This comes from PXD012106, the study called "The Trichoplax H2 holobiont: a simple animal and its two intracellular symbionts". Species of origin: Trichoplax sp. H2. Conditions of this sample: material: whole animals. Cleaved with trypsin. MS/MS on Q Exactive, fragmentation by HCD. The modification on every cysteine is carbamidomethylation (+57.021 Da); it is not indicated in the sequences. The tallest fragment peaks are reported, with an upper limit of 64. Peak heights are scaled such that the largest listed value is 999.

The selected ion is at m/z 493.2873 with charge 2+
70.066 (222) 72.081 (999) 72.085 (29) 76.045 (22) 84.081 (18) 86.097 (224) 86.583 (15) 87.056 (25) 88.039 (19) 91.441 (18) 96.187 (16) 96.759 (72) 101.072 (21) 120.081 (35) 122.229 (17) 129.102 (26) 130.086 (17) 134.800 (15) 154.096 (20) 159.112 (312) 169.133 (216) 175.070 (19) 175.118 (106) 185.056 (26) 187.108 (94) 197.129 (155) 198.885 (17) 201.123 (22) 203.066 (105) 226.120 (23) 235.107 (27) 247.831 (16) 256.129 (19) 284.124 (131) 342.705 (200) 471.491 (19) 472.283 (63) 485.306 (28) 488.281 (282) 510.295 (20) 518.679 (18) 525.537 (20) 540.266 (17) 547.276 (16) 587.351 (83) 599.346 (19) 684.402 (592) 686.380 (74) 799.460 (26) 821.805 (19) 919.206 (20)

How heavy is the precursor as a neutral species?
From (m/z − 1.00728) × 2 we get 984.560 Da.

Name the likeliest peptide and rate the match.
SVLSNPQIK
Estimated confidence: confident, 99%

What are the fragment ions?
{"70.066": "P immonium", "72.081": "V immonium", "84.081": "K-17 immonium", "86.097": "L/I immonium", "87.056": "N immonium", "101.072": "Q immonium", "129.102": "y1-18", "130.086": "y1-17", "159.112": "a2", "187.108": "b2", "201.123": "LS internal", "226.120": "PQ internal", "485.306": "y4", "599.346": "y5", "686.380": "y6", "799.460": "y7"}

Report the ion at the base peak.
m/z 72.081 is labelled V immonium, which refers to the immonium ion of valine.

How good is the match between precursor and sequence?
A theoretical m/z of 493.2875 puts the error at -0.4 ppm.

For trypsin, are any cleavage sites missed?
No site was missed.